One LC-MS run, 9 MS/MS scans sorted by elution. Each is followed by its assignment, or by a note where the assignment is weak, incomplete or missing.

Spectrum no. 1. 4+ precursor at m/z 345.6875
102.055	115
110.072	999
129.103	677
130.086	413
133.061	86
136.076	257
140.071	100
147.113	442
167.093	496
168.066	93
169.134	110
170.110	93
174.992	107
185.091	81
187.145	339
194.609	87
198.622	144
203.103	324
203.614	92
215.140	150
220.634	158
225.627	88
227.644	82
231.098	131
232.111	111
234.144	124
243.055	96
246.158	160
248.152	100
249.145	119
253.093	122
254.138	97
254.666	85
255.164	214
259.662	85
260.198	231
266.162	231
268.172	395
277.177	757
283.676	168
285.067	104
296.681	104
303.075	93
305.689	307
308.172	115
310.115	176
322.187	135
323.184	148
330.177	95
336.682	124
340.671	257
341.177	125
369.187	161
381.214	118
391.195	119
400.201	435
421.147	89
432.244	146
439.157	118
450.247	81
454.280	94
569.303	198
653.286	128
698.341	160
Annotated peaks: 102.055 [immonium E], 110.072 [immonium H], 129.103 [y1-H2O], 130.086 [y1-NH3], 147.113 [y1], 225.627 [b4-H2O²⁺], 227.644 [y3²⁺], 248.152 [b2-H2O], 254.138 [y8⁴⁺], 260.198 [y2], 266.162 [b2], 340.671 [y5-H2O²⁺], 391.195 [y6-H2O²⁺], 400.201 [y6²⁺], 421.147 [int. EDH[Carbamidomethyl]-H2O], 439.157 [int. EDH[Carbamidomethyl]], 450.247 [b4-H2O], 454.280 [y3], 569.303 [y4], 698.341 [y5]
Possible peptides:
- HKTTITEDH[Carbamidomethyl]LK, 90%
Calculated mass: 1378.7205 Da
Mass error: +0.3 ppm
Bond coverage: 8 of 10
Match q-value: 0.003
Neutral mass: 1378.721 Da

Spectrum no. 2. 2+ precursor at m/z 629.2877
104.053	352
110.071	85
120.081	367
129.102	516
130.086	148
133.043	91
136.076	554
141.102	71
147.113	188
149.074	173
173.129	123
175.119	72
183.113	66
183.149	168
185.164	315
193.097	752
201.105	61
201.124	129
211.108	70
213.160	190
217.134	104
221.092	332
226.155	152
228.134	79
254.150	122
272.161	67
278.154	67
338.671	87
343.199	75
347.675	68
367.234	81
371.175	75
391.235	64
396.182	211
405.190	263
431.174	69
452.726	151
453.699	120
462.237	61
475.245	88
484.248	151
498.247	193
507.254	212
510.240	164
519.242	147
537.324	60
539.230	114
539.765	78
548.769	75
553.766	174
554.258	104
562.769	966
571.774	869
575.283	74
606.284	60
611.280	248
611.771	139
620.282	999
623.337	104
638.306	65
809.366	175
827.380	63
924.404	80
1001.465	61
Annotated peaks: -
Possible peptides: no reliable match
Neutral mass: 1256.561 Da

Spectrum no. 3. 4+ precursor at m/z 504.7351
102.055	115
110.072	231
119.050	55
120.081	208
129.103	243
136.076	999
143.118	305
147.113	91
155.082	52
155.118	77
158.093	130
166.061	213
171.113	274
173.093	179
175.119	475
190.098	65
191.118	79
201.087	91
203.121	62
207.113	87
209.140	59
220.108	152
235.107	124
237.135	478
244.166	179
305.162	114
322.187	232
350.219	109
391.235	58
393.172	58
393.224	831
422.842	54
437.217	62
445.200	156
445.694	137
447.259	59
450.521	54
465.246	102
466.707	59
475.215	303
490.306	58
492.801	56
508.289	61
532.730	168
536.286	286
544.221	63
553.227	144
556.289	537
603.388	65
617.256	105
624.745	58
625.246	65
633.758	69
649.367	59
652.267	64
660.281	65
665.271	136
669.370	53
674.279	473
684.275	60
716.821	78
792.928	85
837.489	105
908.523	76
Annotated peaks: 110.072 [immonium H], 120.081 [immonium F], 136.076 [immonium Y], 158.093 [y1-NH3], 175.119 [y1], 207.113 [int. YA-CO], 209.140 [a2], 235.107 [int. YA], 237.135 [b2], 305.162 [y2-NH3], 322.187 [y2], 350.219 [b3], 393.224 [y3], 437.217 [int. HLDA], 465.246 [b4], 508.289 [a5], 532.730 [y9²⁺], 536.286 [b5], 544.221 [b10-H2O²⁺], 553.227 [b10²⁺], 556.289 [y4], 617.256 [b12²⁺], 624.745 [y11-H2O²⁺], 625.246 [y11-NH3²⁺], 633.758 [y11²⁺], 649.367 [b6], 665.271 [b13-H2O²⁺], 669.370 [y5], 674.279 [b13²⁺], 684.275 [y12²⁺]
Possible peptides:
- VHLDAITSDDAGNIYAFR, carrying a potassium ion in place of a proton (+37.956 Da) at an undetermined site, 90%
Neutral mass: 2014.911 Da

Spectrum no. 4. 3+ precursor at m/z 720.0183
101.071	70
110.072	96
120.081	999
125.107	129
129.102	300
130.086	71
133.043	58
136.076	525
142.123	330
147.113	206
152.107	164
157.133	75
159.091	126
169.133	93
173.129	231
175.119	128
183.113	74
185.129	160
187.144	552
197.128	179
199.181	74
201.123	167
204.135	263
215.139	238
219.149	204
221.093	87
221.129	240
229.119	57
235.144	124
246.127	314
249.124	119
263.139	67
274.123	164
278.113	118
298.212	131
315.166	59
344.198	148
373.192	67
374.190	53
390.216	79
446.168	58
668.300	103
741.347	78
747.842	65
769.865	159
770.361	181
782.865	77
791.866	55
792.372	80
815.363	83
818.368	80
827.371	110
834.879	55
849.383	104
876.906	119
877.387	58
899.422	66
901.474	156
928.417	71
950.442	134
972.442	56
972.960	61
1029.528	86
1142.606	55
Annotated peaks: 110.072 [immonium H], 120.081 [immonium F], 129.102 [y1-H2O], 130.086 [y1-NH3], 136.076 [immonium Y], 147.113 [y1], 187.144 [a2], 197.128 [b2-H2O], 204.135 [y2], 215.139 [b2], 315.166 [y3-H2O], 344.198 [b3-H2O], 741.347 [y13²⁺], 747.842 [b13-H2O²⁺], 782.865 [y14-H2O²⁺], 791.866 [y14²⁺], 792.372 [y14²⁺+i], 849.383 [y15²⁺], 972.442 [y17²⁺]
Possible peptides:
- LTFVDTPTIYEHGSIIEGK with a calcium ion in place of two protons (+37.947 Da); the site is not settled, 40%
Neutral mass: 2157.033 Da

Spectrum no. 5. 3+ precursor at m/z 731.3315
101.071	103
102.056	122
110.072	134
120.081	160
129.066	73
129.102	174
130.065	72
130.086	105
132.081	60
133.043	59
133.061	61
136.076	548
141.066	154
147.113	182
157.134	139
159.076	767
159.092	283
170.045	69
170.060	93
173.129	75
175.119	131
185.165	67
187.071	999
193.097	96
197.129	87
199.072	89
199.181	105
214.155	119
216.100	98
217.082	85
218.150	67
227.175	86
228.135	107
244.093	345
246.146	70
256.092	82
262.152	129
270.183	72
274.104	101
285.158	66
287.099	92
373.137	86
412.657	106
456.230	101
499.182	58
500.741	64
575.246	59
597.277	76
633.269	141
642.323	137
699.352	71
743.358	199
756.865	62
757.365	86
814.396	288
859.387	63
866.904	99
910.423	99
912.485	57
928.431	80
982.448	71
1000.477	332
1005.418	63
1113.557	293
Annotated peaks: 101.071 [int. AG-CO], 102.056 [immonium E], 110.072 [immonium H], 129.066 [int. AG], 136.076 [immonium Y], 159.076 [a2], 159.092 [immonium W], 175.119 [y1], 187.071 [b2], 199.072 [int. ES-H2O], 199.181 [int. II-CO], 216.100 [a3], 217.082 [int. ES], 227.175 [int. II], 244.093 [b3], 256.092 [int. GES-H2O], 262.152 [y2], 274.104 [int. GES], 285.158 [int. NGI], 287.099 [int. DNG], 373.137 [b4], 456.230 [y3], 499.182 [b6-H2O], 500.741 [y7²⁺], 699.352 [y11²⁺], 743.358 [y5], 756.865 [y12²⁺], 757.365 [y12²⁺+i], 814.396 [y6], 866.904 [y14²⁺], 910.423 [y15²⁺], 1000.477 [y7], 1113.557 [y8]
Possible peptides:
- DAGESGYDNGIIWATWH[Carbamidomethyl]SR, 90%
Calculated mass: 2190.9719 Da
Mass error: +0.4 ppm
Bond coverage: 13 of 18
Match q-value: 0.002
Neutral mass: 2190.973 Da

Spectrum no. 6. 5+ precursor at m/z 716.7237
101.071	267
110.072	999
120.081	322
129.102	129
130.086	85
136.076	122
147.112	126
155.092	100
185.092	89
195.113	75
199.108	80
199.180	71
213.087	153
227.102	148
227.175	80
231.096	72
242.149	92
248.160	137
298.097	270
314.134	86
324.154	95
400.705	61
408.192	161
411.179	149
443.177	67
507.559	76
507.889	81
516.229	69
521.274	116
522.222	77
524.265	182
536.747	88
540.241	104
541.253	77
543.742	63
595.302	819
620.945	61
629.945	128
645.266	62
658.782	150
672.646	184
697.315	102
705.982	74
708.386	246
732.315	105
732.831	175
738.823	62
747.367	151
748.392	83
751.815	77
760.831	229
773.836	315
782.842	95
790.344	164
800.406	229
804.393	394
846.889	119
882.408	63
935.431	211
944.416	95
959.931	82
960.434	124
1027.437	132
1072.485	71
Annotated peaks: 101.071 [immonium Q], 110.072 [immonium H], 120.081 [immonium F], 129.102 [y1-H2O], 130.086 [y1-NH3], 147.112 [y1], 195.113 [int. PP], 199.108 [int. TP], 199.180 [int. IL-CO], 213.087 [int. TE-H2O], 227.102 [int. PE], 227.175 [int. IL], 231.096 [int. TE], 242.149 [int. IQ], 248.160 [y2], 298.097 [b2], 324.154 [int. PPE], 408.192 [y3], 411.179 [b3], 521.274 [y4], 524.265 [b4], 536.747 [y9²⁺], 543.742 [b9²⁺], 595.302 [b5], 658.782 [b11²⁺], 672.646 [y18³⁺], 697.315 [y12²⁺], 708.386 [b6], 732.315 [b12²⁺], 732.831 [y13²⁺], 747.367 [y6], 773.836 [b13-H2O²⁺], 782.842 [b13²⁺], 790.344 [y14²⁺], 804.393 [y7], 846.889 [y15²⁺], 935.431 [y8], 944.416 [b16²⁺], 959.931 [y17²⁺], 960.434 [y17²⁺+i], 1072.485 [y9]
Possible peptides:
- HC[Carbamidomethyl]ILAIQPDTEFTPPELDASSFHMGPELC[Carbamidomethyl]TK + a calcium ion in place of two protons (+37.947 Da) (site open), 90%
Neutral mass: 3578.582 Da

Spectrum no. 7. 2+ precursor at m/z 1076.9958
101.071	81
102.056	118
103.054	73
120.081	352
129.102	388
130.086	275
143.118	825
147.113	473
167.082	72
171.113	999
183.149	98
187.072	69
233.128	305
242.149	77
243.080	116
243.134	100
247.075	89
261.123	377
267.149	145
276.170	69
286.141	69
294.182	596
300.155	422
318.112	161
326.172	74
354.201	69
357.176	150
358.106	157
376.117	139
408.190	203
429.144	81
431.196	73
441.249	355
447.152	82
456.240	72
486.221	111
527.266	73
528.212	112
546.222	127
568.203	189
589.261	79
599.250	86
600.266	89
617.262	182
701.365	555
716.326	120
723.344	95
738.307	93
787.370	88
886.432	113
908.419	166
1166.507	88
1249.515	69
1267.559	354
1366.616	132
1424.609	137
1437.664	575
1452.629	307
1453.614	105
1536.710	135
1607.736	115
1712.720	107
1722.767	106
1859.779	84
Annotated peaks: 101.071 [immonium Q], 102.056 [immonium E], 120.081 [immonium F], 129.102 [y1-H2O], 130.086 [y1-NH3], 143.118 [a2], 147.113 [y1], 171.113 [b2], 187.072 [int. DA], 233.128 [int. PY-CO], 242.149 [int. AVA], 243.134 [int. LE], 247.075 [int. MD], 261.123 [int. PY], 276.170 [y2-H2O], 286.141 [int. DAV], 294.182 [y2], 300.155 [b3], 318.112 [int. MDA], 357.176 [int. DAVA], 358.106 [int. EMD-H2O], 376.117 [int. EMD], 408.190 [int. PYF], 431.196 [b4], 441.249 [y3], 447.152 [int. EMDA], 528.212 [b5-H2O], 546.222 [b5], 589.261 [a6], 599.250 [b6-H2O], 617.262 [b6], 701.365 [y5], 716.326 [b7], 787.370 [b8], 886.432 [b9], 1166.507 [y9], 1267.559 [b12], 1366.616 [y11], 1437.664 [y12], 1452.629 [b14]
Possible peptides:
- GLEMDAVAVTEEGQPYFFK + a sodium ion in place of a proton (+21.982 Da) (site open), 90%
Neutral mass: 2151.977 Da

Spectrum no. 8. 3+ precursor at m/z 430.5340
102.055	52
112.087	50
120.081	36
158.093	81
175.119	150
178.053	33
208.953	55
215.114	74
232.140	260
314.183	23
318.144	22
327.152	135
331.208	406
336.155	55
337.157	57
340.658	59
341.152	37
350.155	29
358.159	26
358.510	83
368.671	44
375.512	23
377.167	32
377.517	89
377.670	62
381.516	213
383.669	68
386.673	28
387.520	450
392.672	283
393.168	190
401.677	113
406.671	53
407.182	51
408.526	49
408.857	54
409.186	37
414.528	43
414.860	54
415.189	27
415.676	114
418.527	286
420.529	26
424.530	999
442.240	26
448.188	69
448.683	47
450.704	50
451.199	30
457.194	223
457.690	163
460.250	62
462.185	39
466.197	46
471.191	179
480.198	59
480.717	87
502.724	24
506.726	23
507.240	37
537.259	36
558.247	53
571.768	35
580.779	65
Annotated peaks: 102.055 [a1], 112.087 [immonium R-NH3], 120.081 [immonium F], 158.093 [y1-NH3], 175.119 [y1], 215.114 [y2-NH3], 232.140 [y2], 314.183 [y3-NH3], 331.208 [y3], 358.510 [y9³⁺], 387.520 [y10³⁺], 407.182 [y7²⁺], 424.530 [p-H2O³⁺], 480.717 [y8²⁺], 537.259 [y9²⁺], 571.768 [y10-H2O²⁺], 580.779 [y10²⁺]
Possible peptides:
- ESLFAIMEVGR and a calcium ion in place of two protons (+37.947 Da), position not fixed by the fragments, 90%
Neutral mass: 1288.580 Da

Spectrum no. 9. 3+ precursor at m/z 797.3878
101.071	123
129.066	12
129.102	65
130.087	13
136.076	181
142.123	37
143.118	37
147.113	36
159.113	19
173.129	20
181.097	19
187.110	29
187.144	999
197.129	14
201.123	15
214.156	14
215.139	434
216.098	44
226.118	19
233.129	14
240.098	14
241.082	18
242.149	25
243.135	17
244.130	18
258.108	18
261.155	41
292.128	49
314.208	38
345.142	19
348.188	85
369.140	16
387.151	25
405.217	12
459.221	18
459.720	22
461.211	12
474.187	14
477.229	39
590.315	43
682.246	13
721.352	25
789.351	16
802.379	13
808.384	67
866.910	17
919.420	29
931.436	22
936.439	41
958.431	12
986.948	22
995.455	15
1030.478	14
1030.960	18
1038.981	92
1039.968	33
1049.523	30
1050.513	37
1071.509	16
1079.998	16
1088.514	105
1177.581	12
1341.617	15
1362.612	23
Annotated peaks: 101.071 [immonium Q], 129.102 [y1-H2O], 130.087 [y1-NH3], 136.076 [immonium Y], 147.113 [y1], 187.144 [a2], 197.129 [b2-H2O], 214.156 [int. QI-CO], 215.139 [b2], 216.098 [int. SQ], 240.098 [int. QE-H2O], 242.149 [int. QI], 243.135 [int. LE], 244.130 [y2-NH3], 258.108 [int. QE], 261.155 [y2], 292.128 [int. YQ], 314.208 [b3], 345.142 [int. SQE], 348.188 [y3], 459.221 [y4-H2O], 459.720 [y8-H2O²⁺], 477.229 [y4], 590.315 [y5], 721.352 [y6], 808.384 [y7], 866.910 [y14²⁺], 919.420 [b8-H2O], 931.436 [y15²⁺], 936.439 [y8], 986.948 [y16-NH3²⁺], 995.455 [y16²⁺], 1030.478 [y17-NH3²⁺], 1038.981 [y17²⁺], 1049.523 [y9], 1050.513 [b9], 1079.998 [y18-NH3²⁺], 1088.514 [y18²⁺], 1177.581 [y10], 1341.617 [b11]
Possible peptides:
- TIVSQEEQIYQLQSMLESNK with a sodium ion in place of a proton (+21.982 Da); the site is not settled, 90%
Neutral mass: 2389.142 Da

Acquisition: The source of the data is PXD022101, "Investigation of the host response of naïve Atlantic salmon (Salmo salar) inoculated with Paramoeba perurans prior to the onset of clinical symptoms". Sample origin: Salmo salar. Sample details: material: blood serum. Peptides were produced with trypsin as the protease. MS2 spectra: HCD, acquired on Q Exactive.